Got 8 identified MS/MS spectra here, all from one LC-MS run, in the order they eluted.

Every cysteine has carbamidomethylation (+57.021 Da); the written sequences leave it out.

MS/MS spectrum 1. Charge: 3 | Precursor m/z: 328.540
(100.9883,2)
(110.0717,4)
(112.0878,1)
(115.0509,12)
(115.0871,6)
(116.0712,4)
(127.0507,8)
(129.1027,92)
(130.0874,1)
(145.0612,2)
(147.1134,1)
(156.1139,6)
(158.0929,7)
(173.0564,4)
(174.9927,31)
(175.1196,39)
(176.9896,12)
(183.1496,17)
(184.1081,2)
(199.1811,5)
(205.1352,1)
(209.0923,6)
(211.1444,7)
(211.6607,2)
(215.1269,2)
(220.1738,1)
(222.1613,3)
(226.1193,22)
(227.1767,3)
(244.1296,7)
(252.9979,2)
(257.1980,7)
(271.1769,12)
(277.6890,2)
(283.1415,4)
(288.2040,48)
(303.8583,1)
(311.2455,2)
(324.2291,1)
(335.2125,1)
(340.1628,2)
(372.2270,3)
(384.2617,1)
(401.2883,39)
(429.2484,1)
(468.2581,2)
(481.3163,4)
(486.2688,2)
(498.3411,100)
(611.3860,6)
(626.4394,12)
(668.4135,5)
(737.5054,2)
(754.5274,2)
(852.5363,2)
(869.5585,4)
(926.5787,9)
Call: GGDKKPIIR, probability 99%
Peak labels:
ion	m/z
y4	498.3411
y2	288.2040
y1	175.1196
y3	401.2883
int. PI-CO	183.1496
y2-NH3	271.1769
y5	626.4394
b2	115.0509
y8	926.5787
int. KK	257.1980
y1-NH3	158.0929
int. DK	244.1296
int. PI	211.1444
int. II-CO	199.1811
y4-NH3	481.3163
int. GD	173.0564
y7	869.5585
int. DKK	372.2270
int. II	227.1767
int. GD-CO	145.0612
y6-NH3	737.5054
b5	486.2688
y6	754.5274
y7-NH3	852.5363
b4-H2O	340.1628
b5-H2O	468.2581
int. PII	324.2291
imm R-NH3	112.0878
y3-NH3	384.2617
int. GDKK	429.2484

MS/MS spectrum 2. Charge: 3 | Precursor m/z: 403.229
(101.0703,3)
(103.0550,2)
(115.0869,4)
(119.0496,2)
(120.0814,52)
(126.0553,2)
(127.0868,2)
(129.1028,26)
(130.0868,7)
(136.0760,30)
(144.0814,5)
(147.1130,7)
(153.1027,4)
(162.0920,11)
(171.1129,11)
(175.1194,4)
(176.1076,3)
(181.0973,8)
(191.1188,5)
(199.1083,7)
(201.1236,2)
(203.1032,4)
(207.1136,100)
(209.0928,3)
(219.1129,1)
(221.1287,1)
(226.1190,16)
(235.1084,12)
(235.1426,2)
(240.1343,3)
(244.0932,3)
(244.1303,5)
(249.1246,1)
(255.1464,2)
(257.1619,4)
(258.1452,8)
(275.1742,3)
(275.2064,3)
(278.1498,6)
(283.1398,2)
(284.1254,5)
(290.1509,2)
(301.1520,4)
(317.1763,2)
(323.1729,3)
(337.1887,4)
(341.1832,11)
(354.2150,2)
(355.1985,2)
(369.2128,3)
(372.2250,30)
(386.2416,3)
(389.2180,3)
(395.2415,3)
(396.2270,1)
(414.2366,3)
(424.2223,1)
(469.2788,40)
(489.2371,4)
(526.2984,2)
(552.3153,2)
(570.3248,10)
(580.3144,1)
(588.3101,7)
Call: KGDIYNEIKK, probability 90%
Peak labels:
ion	m/z
imm Y	136.0760
y1-H2O	129.1028
y1-NH3	130.0868
b4-NH3^2	199.1083
y1	147.1130
b3-NH3	284.1254
b3	301.1520
y6-NH3^2	389.2180
a4	386.2416
y2	275.2064
b4	414.2366
b3-H2O	283.1398
b4-H2O	396.2270

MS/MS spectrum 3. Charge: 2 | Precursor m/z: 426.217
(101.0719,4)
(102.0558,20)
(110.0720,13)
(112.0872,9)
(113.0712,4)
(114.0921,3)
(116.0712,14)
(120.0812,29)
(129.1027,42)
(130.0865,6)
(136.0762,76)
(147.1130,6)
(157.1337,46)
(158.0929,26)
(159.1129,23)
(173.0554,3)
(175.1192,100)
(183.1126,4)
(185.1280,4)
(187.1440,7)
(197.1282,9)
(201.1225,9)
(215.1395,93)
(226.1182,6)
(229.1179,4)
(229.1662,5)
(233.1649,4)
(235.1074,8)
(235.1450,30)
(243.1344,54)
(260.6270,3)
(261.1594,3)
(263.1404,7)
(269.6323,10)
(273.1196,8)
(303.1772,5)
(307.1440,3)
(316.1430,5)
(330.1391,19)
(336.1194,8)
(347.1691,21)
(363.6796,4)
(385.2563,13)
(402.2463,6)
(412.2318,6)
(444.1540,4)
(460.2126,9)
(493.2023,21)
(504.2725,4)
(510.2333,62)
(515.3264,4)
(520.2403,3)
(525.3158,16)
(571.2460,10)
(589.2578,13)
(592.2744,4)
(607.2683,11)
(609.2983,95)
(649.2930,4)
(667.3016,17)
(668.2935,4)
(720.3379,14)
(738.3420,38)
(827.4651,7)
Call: LEVYGDR, probability 99%
Peak labels:
ion	m/z
y1	175.1192
y5	609.2983
a2	215.1395
imm Y	136.0762
y4	510.2333
b2	243.1344
y6	738.3420
int. VY-CO	235.1450
y1-NH3	158.0929
y4-NH3	493.2023
y3	347.1691
imm E	102.0558
y3-NH3	330.1391
y6-H2O	720.3379
int. EV-CO	201.1225
imm R-NH3	112.0872
int. YGD	336.1194
y2-NH3	273.1196
int. VY	263.1404
int. EV	229.1179
y5-NH3	592.2744
int. GD	173.0554

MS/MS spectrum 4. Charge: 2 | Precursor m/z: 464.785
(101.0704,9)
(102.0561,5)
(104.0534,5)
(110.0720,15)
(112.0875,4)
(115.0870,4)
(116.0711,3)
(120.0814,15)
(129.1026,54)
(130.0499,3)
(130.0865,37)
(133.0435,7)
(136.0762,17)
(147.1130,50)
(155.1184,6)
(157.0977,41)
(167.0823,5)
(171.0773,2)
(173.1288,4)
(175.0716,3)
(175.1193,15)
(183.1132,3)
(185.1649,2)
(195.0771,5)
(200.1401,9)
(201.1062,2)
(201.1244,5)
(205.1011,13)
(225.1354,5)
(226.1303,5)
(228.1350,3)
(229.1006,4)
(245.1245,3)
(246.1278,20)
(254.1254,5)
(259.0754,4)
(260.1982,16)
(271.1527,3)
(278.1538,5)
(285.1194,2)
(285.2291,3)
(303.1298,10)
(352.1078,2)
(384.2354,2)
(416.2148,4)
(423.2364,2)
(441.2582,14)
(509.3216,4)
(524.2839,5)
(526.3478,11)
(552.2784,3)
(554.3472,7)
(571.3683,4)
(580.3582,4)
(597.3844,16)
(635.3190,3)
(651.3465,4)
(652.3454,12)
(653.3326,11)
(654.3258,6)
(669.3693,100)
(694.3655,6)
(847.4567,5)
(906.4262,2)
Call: RNLGIDIK, probability 99%
Peak labels:
ion	m/z
b6	669.3693
y1-H2O	129.1026
y1	147.1130
y1-NH3	130.0865
y2	260.1982
b4	441.2582
b6-NH3	652.3454
a5	526.3478
b5	554.3472
b2-NH3	254.1254
imm R-NH3	112.0875
b2	271.1527
b3	384.2354

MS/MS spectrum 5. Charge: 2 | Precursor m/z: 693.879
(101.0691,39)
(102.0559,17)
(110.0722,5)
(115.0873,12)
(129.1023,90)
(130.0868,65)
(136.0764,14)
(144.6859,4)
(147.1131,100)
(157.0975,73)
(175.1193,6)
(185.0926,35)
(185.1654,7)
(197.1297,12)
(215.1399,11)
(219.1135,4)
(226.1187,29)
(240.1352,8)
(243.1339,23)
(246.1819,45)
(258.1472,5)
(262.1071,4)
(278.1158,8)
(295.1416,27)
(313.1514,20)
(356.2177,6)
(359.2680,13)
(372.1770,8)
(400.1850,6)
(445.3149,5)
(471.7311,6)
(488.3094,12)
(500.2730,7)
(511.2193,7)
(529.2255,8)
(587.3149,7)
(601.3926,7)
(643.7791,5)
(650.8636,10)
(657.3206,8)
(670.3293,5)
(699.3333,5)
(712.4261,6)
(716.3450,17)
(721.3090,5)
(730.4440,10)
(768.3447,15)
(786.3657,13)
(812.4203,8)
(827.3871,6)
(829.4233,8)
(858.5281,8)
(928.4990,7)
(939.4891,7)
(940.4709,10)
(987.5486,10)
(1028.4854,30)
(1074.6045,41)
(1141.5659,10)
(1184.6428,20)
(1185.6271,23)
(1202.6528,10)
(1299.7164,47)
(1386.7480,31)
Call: SPQSEKELELVK, probability 99%
Peak labels:
ion	m/z
y1	147.1131
y1-H2O	129.1023
a2	157.0975
y1-NH3	130.0868
y11	1299.7164
y2	246.1819
y9	1074.6045
b2	185.0926
parent	1386.7480
b9	1028.4854
int. PQ	226.1187
b3-H2O	295.1416
int. EL	243.1339
y10-NH3	1185.6271
b3	313.1514
imm E	102.0559
b7	786.3657
y3	359.2680
y4	488.3094
int. EL-CO	215.1399
b10	1141.5659
int. ELE	372.1770
int. EK-H2O	240.1352
b6	657.3206
b5	529.2255
y7	858.5281
int. EKEL	500.2730
b5-H2O	511.2193
y5	601.3926
b4	400.1850
y6-H2O	712.4261
int. LEL	356.2177
int. EK	258.1472
int. PQSEKE	699.3333

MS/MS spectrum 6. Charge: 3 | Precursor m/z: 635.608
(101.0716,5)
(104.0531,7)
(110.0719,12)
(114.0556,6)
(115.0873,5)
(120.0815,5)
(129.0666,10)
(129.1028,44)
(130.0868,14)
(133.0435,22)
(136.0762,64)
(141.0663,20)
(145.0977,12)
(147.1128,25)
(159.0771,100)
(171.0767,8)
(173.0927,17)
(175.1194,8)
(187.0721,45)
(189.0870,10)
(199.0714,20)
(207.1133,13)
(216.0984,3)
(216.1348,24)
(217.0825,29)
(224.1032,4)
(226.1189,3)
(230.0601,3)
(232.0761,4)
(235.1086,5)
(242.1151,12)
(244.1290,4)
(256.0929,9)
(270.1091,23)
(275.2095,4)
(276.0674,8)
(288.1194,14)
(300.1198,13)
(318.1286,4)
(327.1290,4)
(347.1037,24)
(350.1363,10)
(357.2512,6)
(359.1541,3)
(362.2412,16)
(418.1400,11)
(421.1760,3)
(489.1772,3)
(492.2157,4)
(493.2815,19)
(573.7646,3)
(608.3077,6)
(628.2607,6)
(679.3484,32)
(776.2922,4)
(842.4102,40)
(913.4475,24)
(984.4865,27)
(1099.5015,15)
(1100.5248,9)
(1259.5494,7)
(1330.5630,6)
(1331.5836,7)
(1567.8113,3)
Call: DATDTAACDAAYADMSKK, probability 99%
Peak labels:
ion	m/z
a2	159.0771
imm Y	136.0762
b2	187.0721
y1-H2O	129.1028
y7	842.4102
y6	679.3484
int. TD	217.0825
y9	984.4865
y1	147.1128
int. ACD	347.1037
y8	913.4475
int. SK	216.1348
b3-H2O	270.1091
imm C(cam)	133.0435
int. TD-H2O	199.0714
y4	493.2815
int. AT	173.0927
y3	362.2412
y10	1099.5015
b3	288.1194
y1-NH3	130.0868
int. TDT-H2O	300.1198
int. AY-CO	207.1133
int. AT-CO	145.0977
int. AACD	418.1400
int. YAD	350.1363
int. TD-CO	189.0870
int. CD	276.0674
y11	1259.5494
imm M	104.0531
b7-H2O	628.2607
y5	608.3077
int. AY	235.1086
y2	275.2095
int. AC	232.0761
int. TDT	318.1286
int. TAA	244.1290
int. DTAA	359.1541
int. TAA-H2O	226.1189
int. DAAY	421.1760

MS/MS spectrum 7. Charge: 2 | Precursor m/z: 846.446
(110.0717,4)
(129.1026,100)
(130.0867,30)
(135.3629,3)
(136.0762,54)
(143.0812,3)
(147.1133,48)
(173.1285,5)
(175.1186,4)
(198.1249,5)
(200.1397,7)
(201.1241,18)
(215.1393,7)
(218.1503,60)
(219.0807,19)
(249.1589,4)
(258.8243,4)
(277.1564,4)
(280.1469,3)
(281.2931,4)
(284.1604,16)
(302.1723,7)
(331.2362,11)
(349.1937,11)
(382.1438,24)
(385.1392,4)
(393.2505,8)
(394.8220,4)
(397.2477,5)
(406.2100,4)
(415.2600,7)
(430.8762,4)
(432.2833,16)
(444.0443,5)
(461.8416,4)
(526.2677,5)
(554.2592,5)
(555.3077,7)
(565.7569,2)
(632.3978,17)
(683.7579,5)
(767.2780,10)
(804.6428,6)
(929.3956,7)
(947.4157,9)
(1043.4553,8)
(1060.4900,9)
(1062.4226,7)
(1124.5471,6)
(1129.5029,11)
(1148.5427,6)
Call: KSDGTDQNTISLTIAK, probability 90%
Peak labels:
ion	m/z
y1-H2O	129.1026
y2	218.1503
y1	147.1133
y1-NH3	130.0867
y2-NH3	201.1241
y6	632.3978
int. TIS-H2O	284.1604
y4	432.2833
b11-H2O	1129.5029
y3	331.2362
b9	947.4157
b10	1060.4900
b10-NH3	1043.4553
int. TI	215.1393
int. TIS	302.1723
b9-H2O	929.3956
y2-H2O	200.1397
y4-NH3	415.2600
b2-H2O	198.1249
b11-NH3^2	565.7569

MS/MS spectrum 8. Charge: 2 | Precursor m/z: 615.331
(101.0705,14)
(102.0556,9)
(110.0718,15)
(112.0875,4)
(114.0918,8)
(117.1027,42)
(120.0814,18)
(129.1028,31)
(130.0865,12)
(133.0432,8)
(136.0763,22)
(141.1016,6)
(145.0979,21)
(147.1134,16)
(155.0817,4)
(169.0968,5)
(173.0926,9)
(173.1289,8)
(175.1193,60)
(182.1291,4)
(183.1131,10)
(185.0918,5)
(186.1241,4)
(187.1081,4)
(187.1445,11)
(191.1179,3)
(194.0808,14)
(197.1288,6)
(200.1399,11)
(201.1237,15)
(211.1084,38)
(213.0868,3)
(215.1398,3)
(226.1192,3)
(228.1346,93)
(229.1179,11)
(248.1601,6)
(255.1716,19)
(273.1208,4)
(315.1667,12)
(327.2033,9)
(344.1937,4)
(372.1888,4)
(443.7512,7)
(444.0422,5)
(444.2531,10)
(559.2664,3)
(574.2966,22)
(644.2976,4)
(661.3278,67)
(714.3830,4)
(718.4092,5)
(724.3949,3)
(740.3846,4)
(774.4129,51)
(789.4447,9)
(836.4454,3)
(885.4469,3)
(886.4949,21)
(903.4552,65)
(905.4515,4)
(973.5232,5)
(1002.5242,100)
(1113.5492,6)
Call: VQVEISGGGIDR, probability 99%
Peak labels:
ion	m/z
y10	1002.5242
b2	228.1346
y7	661.3278
y9	903.4552
y1	175.1193
y8	774.4129
b2-NH3	211.1084
y6	574.2966
int. IS	201.1237
imm Q	101.0705
int. ISGG	315.1667
a2	200.1399
int. VE	229.1179
int. IS-H2O	183.1131
imm E	102.0556
b3	327.2033
int. IS-CO	173.1289
y11-NH3	1113.5492
imm R-NH3	112.0875
y7-NH3	644.2976
y2-NH3	273.1208
y9-H2O	885.4469

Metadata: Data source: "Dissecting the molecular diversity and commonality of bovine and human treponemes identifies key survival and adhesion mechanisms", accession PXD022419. The protease used was trypsin. The peptides were measured on Q Exactive.